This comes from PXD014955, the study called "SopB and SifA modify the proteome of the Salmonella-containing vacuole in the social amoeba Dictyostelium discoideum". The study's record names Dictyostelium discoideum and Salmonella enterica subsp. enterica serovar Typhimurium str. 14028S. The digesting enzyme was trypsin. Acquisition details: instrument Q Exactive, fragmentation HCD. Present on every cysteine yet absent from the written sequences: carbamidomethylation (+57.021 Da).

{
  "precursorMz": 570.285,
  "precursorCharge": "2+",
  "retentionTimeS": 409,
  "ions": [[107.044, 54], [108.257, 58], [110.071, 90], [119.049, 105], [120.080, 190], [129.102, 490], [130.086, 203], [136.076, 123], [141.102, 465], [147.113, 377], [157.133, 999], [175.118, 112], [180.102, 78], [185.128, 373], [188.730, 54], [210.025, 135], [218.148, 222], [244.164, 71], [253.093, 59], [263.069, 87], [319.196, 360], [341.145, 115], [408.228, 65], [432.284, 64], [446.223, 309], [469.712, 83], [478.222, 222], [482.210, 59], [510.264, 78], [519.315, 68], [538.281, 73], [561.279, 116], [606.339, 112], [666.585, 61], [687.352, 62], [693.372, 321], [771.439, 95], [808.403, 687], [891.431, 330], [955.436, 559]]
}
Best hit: ALM[+15.9949]DSSSITAK (very strong, 99%)
Modified residues: oxidation on M3 | Monoisotopic mass: 1138.5540 Da | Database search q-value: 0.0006 | Protein: HD protein homolog (htt, Q76P24) | Location: 642-652 | Order taken from the database: A1-L2
Ion assignments: 129.102 is y1-H2O | 130.086 is y1-NH3 | 147.113 is y1 | 157.133 is a2 | 185.128 is b2 | 218.148 is y2 | 263.069 is int. M[+15.9949]D | 319.196 is y3 | 432.284 is y4 | 446.223 is y9-CH4SO 2+ | 469.712 is y9-NH3 2+ | 478.222 is y9 2+ | 519.315 is y5 | 538.281 is precursor-CH4SO 2+ | 561.279 is precursor-H2O 2+ | 606.339 is y6 | 693.372 is y7 | 808.403 is y8 | 955.436 is y9